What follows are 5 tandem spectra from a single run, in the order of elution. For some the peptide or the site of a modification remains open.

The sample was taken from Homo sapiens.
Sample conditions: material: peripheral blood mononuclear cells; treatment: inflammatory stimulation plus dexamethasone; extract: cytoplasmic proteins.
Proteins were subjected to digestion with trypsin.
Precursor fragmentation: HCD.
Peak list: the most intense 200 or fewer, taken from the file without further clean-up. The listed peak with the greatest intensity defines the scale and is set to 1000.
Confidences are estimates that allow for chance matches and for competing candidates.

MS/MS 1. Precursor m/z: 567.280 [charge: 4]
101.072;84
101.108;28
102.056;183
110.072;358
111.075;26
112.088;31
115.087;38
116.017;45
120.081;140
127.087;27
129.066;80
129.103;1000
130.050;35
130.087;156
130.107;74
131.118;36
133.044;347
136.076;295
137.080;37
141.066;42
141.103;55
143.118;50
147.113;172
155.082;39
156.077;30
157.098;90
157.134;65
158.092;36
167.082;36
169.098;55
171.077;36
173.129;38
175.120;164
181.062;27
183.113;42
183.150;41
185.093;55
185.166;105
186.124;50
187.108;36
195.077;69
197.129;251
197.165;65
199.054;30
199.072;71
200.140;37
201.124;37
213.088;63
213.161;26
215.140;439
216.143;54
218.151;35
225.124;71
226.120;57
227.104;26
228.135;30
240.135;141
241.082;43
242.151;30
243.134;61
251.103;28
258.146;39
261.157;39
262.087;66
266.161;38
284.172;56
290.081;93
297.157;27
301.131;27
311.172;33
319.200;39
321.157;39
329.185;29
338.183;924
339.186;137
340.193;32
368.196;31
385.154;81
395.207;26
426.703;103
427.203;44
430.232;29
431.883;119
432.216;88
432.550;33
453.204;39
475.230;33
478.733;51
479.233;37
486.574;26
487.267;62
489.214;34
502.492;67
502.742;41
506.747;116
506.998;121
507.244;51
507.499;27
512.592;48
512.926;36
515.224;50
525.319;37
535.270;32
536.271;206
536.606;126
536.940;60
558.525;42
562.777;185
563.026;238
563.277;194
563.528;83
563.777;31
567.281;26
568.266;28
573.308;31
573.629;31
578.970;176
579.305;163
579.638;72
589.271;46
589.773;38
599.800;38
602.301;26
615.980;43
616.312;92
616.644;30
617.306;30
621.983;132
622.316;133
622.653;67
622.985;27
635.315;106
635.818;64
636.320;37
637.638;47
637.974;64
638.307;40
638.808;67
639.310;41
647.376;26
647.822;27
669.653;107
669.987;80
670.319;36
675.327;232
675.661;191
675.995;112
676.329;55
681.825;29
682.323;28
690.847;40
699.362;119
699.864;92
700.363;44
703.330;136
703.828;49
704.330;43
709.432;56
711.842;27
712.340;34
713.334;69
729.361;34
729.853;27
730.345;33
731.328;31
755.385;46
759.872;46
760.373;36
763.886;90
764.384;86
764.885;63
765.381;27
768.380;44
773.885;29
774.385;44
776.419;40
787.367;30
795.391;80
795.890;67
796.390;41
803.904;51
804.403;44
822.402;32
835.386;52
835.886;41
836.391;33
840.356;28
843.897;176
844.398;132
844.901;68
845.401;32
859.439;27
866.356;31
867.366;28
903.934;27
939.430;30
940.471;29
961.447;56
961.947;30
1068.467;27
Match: ELC[+57.0215]EKAIEVGRENREDYR (confidence 0.99)
Protein match: Stress-induced-phosphoprotein 1 (STIP1, P31948)
Protein's organism: Homo sapiens
Peak annotations: 101.108 [K immonium]; 102.056 [a1+]; 112.088 [R-NH3 immonium]; 129.103 [int(VG-CO)]; 130.107 [int(VG-CO) iso1]; 133.044 [C(cam) immonium]; 136.076 [Y immonium]; 137.080 [Y immonium iso1]; 157.098 [int(VG)]; 158.092 [y1-NH3+]; 175.120 [y1+]; 200.140 [int(KA)]; 215.140 [a2+]; 216.143 [a2+ iso1]; 225.124 [b2-H2O+]; 240.135 [int(EK-H2O)]; 243.134 [b2+]; 258.146 [int(EK)]; 262.087 [int(C[+57.0215]E-CO)]; 290.081 [int(C[+57.0215]E)]; 311.172 [int(EKA-H2O)]; 321.157 [y2-NH3+]; 329.185 [int(EKA)]; 338.183 [y2+]; 339.186 [y2+ iso1]; 340.193 [y2+ iso2]; 385.154 [b3-H2O+]; 426.703 [y6++]; 427.203 [y6++ iso1]; 431.883 [y10+++]; 432.216 [y10+++ iso1]; 432.550 [y10+++ iso2]; 489.214 [int(C[+57.0215]EKA)]; 506.747 [y16++++]; 506.998 [y16++++ iso1]; 507.244 [y16++++ iso2]; 507.499 [y16++++ iso3]; 512.592 [y12+++]; 512.926 [y12+++ iso1]; 515.224 [int(NRED)]; 536.271 [y13+++]; 536.606 [y13+++ iso1]; 536.940 [y13+++ iso2]; 562.777 [precursor-H2O++++]; 563.026 [precursor-NH3++++]; 563.277 [precursor-NH3++++ iso1]; 563.528 [precursor-NH3++++ iso2]; 563.777 [precursor-NH3++++ iso3]; 567.281 [precursor++++]; 578.970 [y14+++]; 579.305 [y14+++ iso1]; 579.638 [y14+++ iso2]; 589.271 [y9-NH3++]; 589.773 [y9-NH3++ iso1]; 621.983 [y15+++]; 622.316 [y15+++ iso1]; 622.653 [y15+++ iso2]; 622.985 [y15+++ iso3]; 638.808 [y10-NH3++]; 639.310 [y10-NH3++ iso1]; 675.327 [y16+++]; 675.661 [y16+++ iso1]; 675.995 [y16+++ iso2]; 676.329 [y16+++ iso3]; 703.330 [y11-NH3++]; 703.828 [y11-NH3++ iso1]; 704.330 [y11-NH3++ iso2]; 711.842 [y11++]; 712.340 [y11++ iso1]; 713.334 [b6-H2O+]; 759.872 [y12-NH3++]; 760.373 [y12-NH3++ iso1]; 768.380 [y12++]; 795.391 [y13-NH3++]; 795.890 [y13-NH3++ iso1]; 796.390 [y13-NH3++ iso2]; 803.904 [y13++]; 804.403 [y13++ iso1]; 859.439 [y14-NH3++]

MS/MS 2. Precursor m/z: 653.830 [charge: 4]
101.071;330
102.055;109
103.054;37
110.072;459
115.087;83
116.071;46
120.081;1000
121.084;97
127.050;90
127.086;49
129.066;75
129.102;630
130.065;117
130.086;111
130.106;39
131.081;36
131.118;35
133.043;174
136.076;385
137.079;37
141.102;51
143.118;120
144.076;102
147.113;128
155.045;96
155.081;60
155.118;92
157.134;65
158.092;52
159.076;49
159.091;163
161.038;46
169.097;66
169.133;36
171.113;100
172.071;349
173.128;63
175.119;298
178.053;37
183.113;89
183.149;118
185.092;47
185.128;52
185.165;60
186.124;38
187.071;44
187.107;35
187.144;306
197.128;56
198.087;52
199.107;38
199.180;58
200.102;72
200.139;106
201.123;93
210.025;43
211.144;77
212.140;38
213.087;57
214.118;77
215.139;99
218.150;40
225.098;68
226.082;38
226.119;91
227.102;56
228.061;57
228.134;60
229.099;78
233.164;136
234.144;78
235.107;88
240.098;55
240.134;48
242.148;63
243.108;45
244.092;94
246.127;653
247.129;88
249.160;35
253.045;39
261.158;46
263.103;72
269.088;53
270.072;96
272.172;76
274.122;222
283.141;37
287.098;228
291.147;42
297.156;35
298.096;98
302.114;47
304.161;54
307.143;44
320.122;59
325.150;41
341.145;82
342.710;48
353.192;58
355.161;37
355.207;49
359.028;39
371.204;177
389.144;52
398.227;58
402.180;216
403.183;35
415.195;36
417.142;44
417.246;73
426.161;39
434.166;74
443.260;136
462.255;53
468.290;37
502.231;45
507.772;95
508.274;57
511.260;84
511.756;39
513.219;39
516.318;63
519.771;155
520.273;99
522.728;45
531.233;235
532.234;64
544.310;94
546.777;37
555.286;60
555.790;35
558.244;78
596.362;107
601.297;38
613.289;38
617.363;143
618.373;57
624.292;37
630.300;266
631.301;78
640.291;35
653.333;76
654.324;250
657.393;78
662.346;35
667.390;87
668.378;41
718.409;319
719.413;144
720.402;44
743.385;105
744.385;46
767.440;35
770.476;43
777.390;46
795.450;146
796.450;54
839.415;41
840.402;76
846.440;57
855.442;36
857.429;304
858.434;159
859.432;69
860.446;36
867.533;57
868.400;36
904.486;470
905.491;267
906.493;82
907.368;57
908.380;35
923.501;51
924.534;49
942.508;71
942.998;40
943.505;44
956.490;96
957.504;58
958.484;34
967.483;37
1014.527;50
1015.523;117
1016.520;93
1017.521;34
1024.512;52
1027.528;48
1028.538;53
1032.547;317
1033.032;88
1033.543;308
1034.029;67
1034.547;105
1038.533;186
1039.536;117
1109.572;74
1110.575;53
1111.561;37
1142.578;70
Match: NGDFLPTRLQAQQDAVNIVC[+57.0215]HSK at M+1 (confidence 0.80)
Peak annotations: 101.071 [Q immonium]; 110.072 [H immonium]; 120.081 [F immonium]; 121.084 [F immonium iso1]; 129.102 [y1-H2O+]; 130.086 [y1-NH3+]; 130.106 [y1-H2O+ iso1]; 133.043 [C(cam) immonium]; 144.076 [a2+]; 147.113 [y1+]; 155.045 [b2-NH3+]; 172.071 [b2+]; 234.144 [y2+]; 269.088 [b3-H2O+]; 270.072 [b3-NH3+]; 287.098 [b3+]; 307.143 [y5-NH3++]; 320.122 [int(GDF)]; 353.192 [y3-H2O+]; 355.207 [int(PTR)]; 371.204 [y3+]; 417.142 [b4-NH3+]; 434.166 [b4+]; 468.290 [int(LPTR)]; 507.772 [b9++]; 508.274 [b9++ iso1]; 513.219 [y4-H2O+]; 531.233 [y4+]; 532.234 [y4+ iso1]; 630.300 [y5+]; 631.301 [y5+ iso1]; 662.346 [b12-H2O++]; 667.390 [int(PTRLQA)]; 743.385 [y6+]; 744.385 [y6+ iso1]; 839.415 [y7-H2O+]; 840.402 [y7-NH3+]; 857.429 [y7+]; 858.434 [y7+ iso1]; 859.432 [y7+ iso2]; 956.490 [y8+]; 1014.527 [b9+]; 1015.523 [b9+ iso1]; 1016.520 [b9+ iso2]; 1017.521 [b9+ iso3]; 1024.512 [y18-NH3++]; 1027.528 [y9+]; 1028.538 [y9+ iso1]; 1033.032 [y18++]

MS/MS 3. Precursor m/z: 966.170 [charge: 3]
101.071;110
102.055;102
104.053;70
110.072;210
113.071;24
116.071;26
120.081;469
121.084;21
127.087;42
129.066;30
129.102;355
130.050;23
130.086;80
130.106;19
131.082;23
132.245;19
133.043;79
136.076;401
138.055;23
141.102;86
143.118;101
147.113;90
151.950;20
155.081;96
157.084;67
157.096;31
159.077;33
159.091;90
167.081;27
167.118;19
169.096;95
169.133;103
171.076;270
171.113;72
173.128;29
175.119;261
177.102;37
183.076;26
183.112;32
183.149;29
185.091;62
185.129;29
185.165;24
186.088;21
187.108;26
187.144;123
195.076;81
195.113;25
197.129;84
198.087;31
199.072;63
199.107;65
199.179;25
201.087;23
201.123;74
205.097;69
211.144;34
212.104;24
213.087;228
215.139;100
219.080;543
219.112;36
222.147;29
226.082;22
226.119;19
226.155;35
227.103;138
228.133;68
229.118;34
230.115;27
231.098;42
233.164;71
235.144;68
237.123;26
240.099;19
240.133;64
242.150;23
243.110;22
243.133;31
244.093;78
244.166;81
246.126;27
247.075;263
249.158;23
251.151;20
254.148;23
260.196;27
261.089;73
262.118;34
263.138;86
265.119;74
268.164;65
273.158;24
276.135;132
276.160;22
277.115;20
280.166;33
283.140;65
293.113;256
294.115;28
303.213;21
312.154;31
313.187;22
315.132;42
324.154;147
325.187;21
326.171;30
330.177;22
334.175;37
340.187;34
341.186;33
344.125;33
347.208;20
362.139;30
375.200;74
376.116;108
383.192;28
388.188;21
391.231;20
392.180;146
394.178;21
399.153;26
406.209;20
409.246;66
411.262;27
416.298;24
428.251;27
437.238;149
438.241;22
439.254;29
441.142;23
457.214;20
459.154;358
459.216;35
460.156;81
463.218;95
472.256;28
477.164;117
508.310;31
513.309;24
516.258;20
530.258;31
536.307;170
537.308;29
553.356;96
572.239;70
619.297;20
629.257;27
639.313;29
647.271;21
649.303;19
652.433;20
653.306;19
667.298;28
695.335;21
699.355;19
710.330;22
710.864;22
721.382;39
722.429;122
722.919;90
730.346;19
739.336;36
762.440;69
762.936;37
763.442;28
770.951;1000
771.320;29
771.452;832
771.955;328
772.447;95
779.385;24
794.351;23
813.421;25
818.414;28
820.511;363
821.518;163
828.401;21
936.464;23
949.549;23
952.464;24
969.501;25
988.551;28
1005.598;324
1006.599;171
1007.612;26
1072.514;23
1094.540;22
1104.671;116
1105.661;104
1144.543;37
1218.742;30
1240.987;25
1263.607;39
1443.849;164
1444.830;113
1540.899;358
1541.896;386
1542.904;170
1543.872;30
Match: DMETIGFAVYEVPPELVGQPAVHLKR at M+1 (confidence 0.90)
Protein match: Calpain-1 catalytic subunit (CAPN1, P07384)
Protein's organism: Homo sapiens
Peak annotations: 101.071 [Q immonium]; 102.055 [E immonium]; 104.053 [M immonium]; 110.072 [H immonium]; 120.081 [F immonium]; 121.084 [F immonium iso1]; 129.102 [int(VG-CO)]; 130.106 [int(VG-CO) iso1]; 136.076 [Y immonium]; 141.102 [int(PA-CO)]; 143.118 [int(IG-CO)]; 157.096 [int(VG)]; 167.118 [int(PP-CO)]; 169.096 [int(PA)]; 169.133 [int(VP-CO)]; 171.113 [int(IG)]; 175.119 [y1+]; 177.102 [int(GF-CO)]; 186.088 [int(GQ)]; 187.144 [int(TI-CO)]; 195.113 [int(PP)]; 197.129 [int(VP)]; 199.107 [int(PE-CO)]; 201.123 [int(EV-CO)]; 205.097 [int(GF)]; 213.087 [int(ET-H2O)]; 215.139 [int(TI)]; 219.080 [a2+]; 219.112 [int(FA)]; 226.119 [int(QP)]; 227.103 [int(PE)]; 229.118 [int(EV)]; 231.098 [int(ET)]; 235.144 [int(VY-CO)]; 243.133 [int(EL)]; 247.075 [b2+]; 251.151 [int(HL)]; 261.089 [int(ME)]; 263.138 [int(VY)]; 265.119 [int(YE-CO)]; 268.164 [int(PAV)]; 276.135 [int(GFA)]; 283.140 [int(GQP)]; 293.113 [int(YE)]; 294.115 [int(YE) iso1]; 303.213 [y2+]; 324.154 [int(PPE)]; 326.171 [int(EVP)]; 334.175 [int(AVY)]; 340.187 [int(PEL)]; 344.125 [int(MET-H2O)]; 362.139 [int(MET)]; 375.200 [int(GFAV)]; 376.116 [b3+]; 392.180 [int(VYE)]; 416.298 [y3+]; 437.238 [int(PPEL)]; 438.241 [int(PPEL) iso1]; 439.254 [int(PELV)]; 459.154 [b4-H2O+]; 460.156 [b4-H2O+ iso1]; 463.218 [int(AVYE)]; 477.164 [b4+]; 536.307 [int(PPELV)]; 537.308 [int(PPELV) iso1]; 553.356 [y4+]; 572.239 [b5-H2O+]; 629.257 [b6-H2O+]; 647.271 [b6+]; 652.433 [y5+]; 722.429 [y13++]; 762.440 [y14-NH3++]; 762.936 [y14-NH3++ iso1]; 763.442 [y14-NH3++ iso2]; 770.951 [y14++]; 771.452 [y14++ iso1]; 771.955 [y14++ iso2]; 794.351 [b7+]; 820.511 [y7+]; 821.518 [y7+ iso1]; 1005.598 [y9+]; 1006.599 [y9+ iso1]; 1104.671 [y10+]; 1443.849 [y13+]; 1540.899 [y14+]; 1541.896 [y14+ iso1]; 1542.904 [y14+ iso2]

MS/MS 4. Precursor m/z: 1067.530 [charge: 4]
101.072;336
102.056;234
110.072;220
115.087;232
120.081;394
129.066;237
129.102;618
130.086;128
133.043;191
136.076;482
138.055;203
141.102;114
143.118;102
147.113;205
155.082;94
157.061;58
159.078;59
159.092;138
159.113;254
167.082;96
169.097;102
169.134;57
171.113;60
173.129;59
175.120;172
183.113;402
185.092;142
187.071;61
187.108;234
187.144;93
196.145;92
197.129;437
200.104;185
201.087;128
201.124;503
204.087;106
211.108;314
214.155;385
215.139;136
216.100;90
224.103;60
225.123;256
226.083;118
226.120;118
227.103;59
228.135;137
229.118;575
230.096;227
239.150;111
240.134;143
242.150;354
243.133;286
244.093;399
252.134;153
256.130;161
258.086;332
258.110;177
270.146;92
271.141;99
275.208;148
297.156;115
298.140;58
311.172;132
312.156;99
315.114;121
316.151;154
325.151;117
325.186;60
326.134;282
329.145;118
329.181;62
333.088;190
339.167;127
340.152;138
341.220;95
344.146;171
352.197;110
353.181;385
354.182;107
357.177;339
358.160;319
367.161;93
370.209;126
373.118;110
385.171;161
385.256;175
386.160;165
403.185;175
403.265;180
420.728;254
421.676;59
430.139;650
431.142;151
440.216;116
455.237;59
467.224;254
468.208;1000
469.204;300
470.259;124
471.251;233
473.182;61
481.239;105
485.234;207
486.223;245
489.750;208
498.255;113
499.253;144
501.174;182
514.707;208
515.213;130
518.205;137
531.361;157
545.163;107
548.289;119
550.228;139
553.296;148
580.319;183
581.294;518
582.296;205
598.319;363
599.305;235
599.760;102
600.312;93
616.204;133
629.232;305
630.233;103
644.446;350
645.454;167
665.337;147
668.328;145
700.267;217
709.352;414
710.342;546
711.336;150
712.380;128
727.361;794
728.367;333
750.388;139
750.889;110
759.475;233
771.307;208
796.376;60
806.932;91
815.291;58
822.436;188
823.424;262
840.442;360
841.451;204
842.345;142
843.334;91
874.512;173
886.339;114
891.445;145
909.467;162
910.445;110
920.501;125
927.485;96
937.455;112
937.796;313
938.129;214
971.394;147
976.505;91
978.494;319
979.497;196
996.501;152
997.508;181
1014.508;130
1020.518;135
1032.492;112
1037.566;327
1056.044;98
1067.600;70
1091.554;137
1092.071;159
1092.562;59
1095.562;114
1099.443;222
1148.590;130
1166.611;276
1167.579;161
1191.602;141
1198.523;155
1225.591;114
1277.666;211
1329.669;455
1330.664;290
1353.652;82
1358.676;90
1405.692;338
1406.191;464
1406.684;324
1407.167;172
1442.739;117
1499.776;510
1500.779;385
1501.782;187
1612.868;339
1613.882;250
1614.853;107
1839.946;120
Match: QIQDLELSSVEVDPC[+57.0215]GDAQAAAEGAVLGLYEYDDLKQKK at M+1 (confidence 0.90)
Protein match: Cytosol aminopeptidase (LAP3, P28838)
Protein's organism: Homo sapiens
Peak annotations: 101.072 [a1+]; 102.056 [E immonium]; 129.066 [int(GA)]; 129.102 [y1-H2O+]; 130.086 [y1-NH3+]; 133.043 [C(cam) immonium]; 136.076 [Y immonium]; 143.118 [int(AV-CO)]; 147.113 [y1+]; 159.078 [int(DA-CO)]; 159.113 [int(SV-CO)]; 169.097 [int(SV-H2O)]; 171.113 [int(AV)]; 173.129 [int(LS-CO)]; 183.113 [int(LS-H2O)]; 187.071 [int(DA)]; 187.108 [int(SV)]; 200.104 [int(AQ)]; 201.087 [int(AE)]; 201.124 [int(LS)]; 214.155 [a2+]; 215.139 [int(LE-CO)]; 216.100 [int(QD-CO)]; 225.123 [b2-NH3+]; 228.135 [int(GAV)]; 229.118 [int(DL)]; 242.150 [b2+]; 243.133 [int(LE)]; 244.093 [int(QD)]; 258.110 [int(AEG)]; 271.141 [int(AQA)]; 275.208 [y2+]; 298.140 [int(SVE-H2O)]; 312.156 [int(VDP)]; 315.114 [int(PC[+57.0215]G)]; 316.151 [int(SVE)]; 326.134 [int(EVD-H2O)]; 329.145 [int(AAEG)]; 333.088 [int(C[+57.0215]GD)]; 340.152 [int(DLE-H2O)]; 341.220 [int(GAVL)]; 344.146 [int(EVD)]; 352.197 [b3-H2O+]; 353.181 [b3-NH3+]; 354.182 [b3-NH3+ iso1]; 357.177 [int(IQD)]; 358.160 [int(DLE)]; 370.209 [b3+]; 373.118 [int(DPC[+57.0215])]; 385.256 [y3-H2O+]; 403.185 [int(SSVE)]; 403.265 [y3+]; 430.139 [int(DPC[+57.0215]G)]; 431.142 [int(DPC[+57.0215]G) iso1]; 467.224 [b4-H2O+]; 468.208 [b4-NH3+]; 470.259 [int(IQDL)]; 485.234 [b4+]; 486.223 [int(QDLE)]; 501.174 [int(PC[+57.0215]GDA)]; 531.361 [y4+]; 581.294 [b5-NH3+]; 582.296 [b5-NH3+ iso1]; 598.319 [b5+]; 629.232 [int(PC[+57.0215]GDAQ)]; 630.233 [int(PC[+57.0215]GDAQ) iso1]; 644.446 [y5+]; 645.454 [y5+ iso1]; 665.337 [y10++]; 709.352 [b6-H2O+]; 710.342 [b6-NH3+]; 727.361 [b6+]; 728.367 [b6+ iso1]; 750.388 [y12++]; 750.889 [y12++ iso1]; 759.475 [y6+]; 806.932 [y13++]; 822.436 [b7-H2O+]; 823.424 [b7-NH3+]; 840.442 [b7+]; 841.451 [b7+ iso1]; 874.512 [y7+]; 909.467 [b8-H2O+]; 910.445 [b8-NH3+]; 920.501 [y16++]; 927.485 [b8+]; 937.455 [y26+++]; 937.796 [y26+++ iso1]; 938.129 [y26+++ iso2]; 976.505 [y17-NH3++]; 996.501 [b9-H2O+]; 997.508 [b9-H2O+ iso1]; 1014.508 [b9+]; 1037.566 [y8+]; 1056.044 [y19++]; 1095.562 [b10-H2O+]; 1148.590 [y9-H2O+]; 1166.611 [y9+]; 1225.591 [b11-NH3+]; 1329.669 [y10+]; 1330.664 [y10+ iso1]; 1405.692 [y26++]; 1406.191 [y26++ iso1]; 1406.684 [y26++ iso2]; 1442.739 [y11+]; 1499.776 [y12+]; 1500.779 [y12+ iso1]; 1501.782 [y12+ iso2]; 1612.868 [y13+]; 1613.882 [y13+ iso1]

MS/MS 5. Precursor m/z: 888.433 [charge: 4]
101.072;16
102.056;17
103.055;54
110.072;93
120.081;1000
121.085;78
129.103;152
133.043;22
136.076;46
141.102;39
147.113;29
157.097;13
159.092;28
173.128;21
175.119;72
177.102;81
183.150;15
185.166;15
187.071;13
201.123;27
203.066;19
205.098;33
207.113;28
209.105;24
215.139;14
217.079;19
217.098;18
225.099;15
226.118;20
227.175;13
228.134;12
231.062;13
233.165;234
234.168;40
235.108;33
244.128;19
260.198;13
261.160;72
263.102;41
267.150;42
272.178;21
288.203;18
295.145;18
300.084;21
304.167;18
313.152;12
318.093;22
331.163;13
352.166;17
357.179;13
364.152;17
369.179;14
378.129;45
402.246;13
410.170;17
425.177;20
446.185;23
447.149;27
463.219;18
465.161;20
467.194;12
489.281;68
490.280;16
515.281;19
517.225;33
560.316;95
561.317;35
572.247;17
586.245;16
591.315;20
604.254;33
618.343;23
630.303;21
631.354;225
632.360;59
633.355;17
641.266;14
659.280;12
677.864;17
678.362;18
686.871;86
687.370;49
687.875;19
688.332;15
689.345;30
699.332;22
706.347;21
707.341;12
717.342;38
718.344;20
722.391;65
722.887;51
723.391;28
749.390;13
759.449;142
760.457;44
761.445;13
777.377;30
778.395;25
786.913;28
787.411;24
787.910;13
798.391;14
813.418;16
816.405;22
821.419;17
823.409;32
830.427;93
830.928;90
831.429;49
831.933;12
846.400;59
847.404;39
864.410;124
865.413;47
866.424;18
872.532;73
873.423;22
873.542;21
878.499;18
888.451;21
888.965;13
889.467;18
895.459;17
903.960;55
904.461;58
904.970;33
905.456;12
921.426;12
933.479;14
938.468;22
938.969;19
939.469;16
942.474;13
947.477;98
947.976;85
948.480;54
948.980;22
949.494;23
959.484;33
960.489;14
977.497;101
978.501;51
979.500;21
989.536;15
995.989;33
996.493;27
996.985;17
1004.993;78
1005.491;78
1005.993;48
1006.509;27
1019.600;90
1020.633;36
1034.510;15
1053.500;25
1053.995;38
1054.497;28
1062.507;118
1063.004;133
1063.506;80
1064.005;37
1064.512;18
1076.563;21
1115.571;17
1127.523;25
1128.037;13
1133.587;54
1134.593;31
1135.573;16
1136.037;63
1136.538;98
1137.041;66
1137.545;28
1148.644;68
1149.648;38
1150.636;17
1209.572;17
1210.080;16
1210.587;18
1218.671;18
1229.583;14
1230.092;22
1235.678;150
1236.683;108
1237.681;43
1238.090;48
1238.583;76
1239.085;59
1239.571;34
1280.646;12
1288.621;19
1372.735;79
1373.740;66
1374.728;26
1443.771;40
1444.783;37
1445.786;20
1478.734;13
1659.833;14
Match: FISDKDASIVGFFDDSFSEAHSEFLKAASNLR (confidence 0.99)
Protein match: Protein disulfide-isomerase A3 (PDIA3, P30101)
Protein's organism: Homo sapiens
Peak annotations: 102.056 [E immonium]; 110.072 [H immonium]; 120.081 [F immonium]; 121.085 [F immonium iso1]; 129.103 [int(VG-CO)]; 157.097 [int(VG)]; 173.128 [int(IS-CO)]; 175.119 [y1+]; 177.102 [int(GF-CO)]; 187.071 [int(DA)]; 201.123 [int(IS)]; 203.066 [int(SD)]; 205.098 [int(GF)]; 207.113 [int(SF-CO)]; 209.105 [int(AH)]; 217.098 [int(SF-H2O)]; 225.099 [int(HS)]; 228.134 [int(NL)]; 231.062 [int(DD)]; 233.165 [a2+]; 234.168 [a2+ iso1]; 235.108 [int(SF)]; 244.128 [int(DK)]; 261.160 [b2+]; 263.102 [int(FD)]; 267.150 [int(FF-CO)]; 288.203 [y2+]; 295.145 [int(FF)]; 300.084 [int(DDS-H2O)]; 304.167 [int(VGF)]; 313.152 [int(SDK-H2O)]; 318.093 [int(DDS)]; 331.163 [int(SDK)]; 352.166 [int(GFF)]; 364.152 [int(FSE)]; 378.129 [int(FDD)]; 402.246 [y3+]; 410.170 [int(FFD)]; 425.177 [int(SEAH)]; 446.185 [int(SDKD)]; 463.219 [b4+]; 465.161 [int(FDDS)]; 467.194 [int(GFFD)]; 489.281 [y4+]; 490.280 [y4+ iso1]; 560.316 [y5+]; 561.317 [y5+ iso1]; 591.315 [b5+]; 618.343 [y11++]; 631.354 [y6+]; 632.360 [y6+ iso1]; 677.864 [y12-H2O++]; 678.362 [y12-NH3++]; 686.871 [y12++]; 687.370 [y12++ iso1]; 687.875 [y12++ iso2]; 688.332 [b6-H2O+]; 706.347 [b6+]; 722.391 [y13++]; 722.887 [y13++ iso1]; 723.391 [y13++ iso2]; 759.449 [y7+]; 760.457 [y7+ iso1]; 777.377 [b7+]; 778.395 [y14-NH3++]; 786.913 [y14++]; 787.411 [y14++ iso1]; 787.910 [y14++ iso2]; 821.419 [y15-H2O++]; 830.427 [y15++]; 830.928 [y15++ iso1]; 831.429 [y15++ iso2]; 831.933 [y15++ iso3]; 846.400 [b8-H2O+]; 847.404 [b8-H2O+ iso1]; 864.410 [b8+]; 865.413 [b8+ iso1]; 866.424 [b8+ iso2]; 872.532 [y8+]; 873.542 [y8+ iso1]; 903.960 [y16++]; 904.461 [y16++ iso1]; 904.970 [y16++ iso2]; 938.468 [y17-H2O++]; 938.969 [y17-H2O++ iso1]; 939.469 [y17-H2O++ iso2]; 947.477 [y17++]; 947.976 [y17++ iso1]; 948.480 [y17++ iso2]; 948.980 [y17++ iso3]; 949.494 [a9+]; 959.484 [b9-H2O+]; 960.489 [b9-H2O+ iso1]; 977.497 [b9+]; 978.501 [b9+ iso1]; 979.500 [b9+ iso2]; 995.989 [y18-H2O++]; 996.493 [y18-H2O++ iso1]; 1004.993 [y18++]; 1005.491 [y18++ iso1]; 1005.993 [y18++ iso2]; 1019.600 [y9+]; 1053.500 [y19-H2O++]; 1053.995 [y19-NH3++]; 1054.497 [y19-NH3++ iso1]; 1062.507 [y19++]; 1063.004 [y19++ iso1]; 1063.506 [y19++ iso2]; 1064.005 [y19++ iso3]; 1076.563 [b10+]; 1115.571 [b11-H2O+]; 1127.523 [y20-NH3++]; 1133.587 [b11+]; 1134.593 [b11+ iso1]; 1136.037 [y20++]; 1136.538 [y20++ iso1]; 1137.041 [y20++ iso2]; 1137.545 [y20++ iso3]; 1148.644 [y10+]; 1149.648 [y10+ iso1]; 1209.572 [y21++]; 1210.080 [y21++ iso1]; 1210.587 [y21++ iso2]; 1235.678 [y11+]; 1236.683 [y11+ iso1]; 1237.681 [y11+ iso2]; 1238.090 [y22++]; 1238.583 [y22++ iso1]; 1239.085 [y22++ iso2]; 1280.646 [b12+]; 1372.735 [y12+]; 1373.740 [y12+ iso1]; 1443.771 [y13+]; 1444.783 [y13+ iso1]; 1445.786 [y13+ iso2]; 1659.833 [y15+]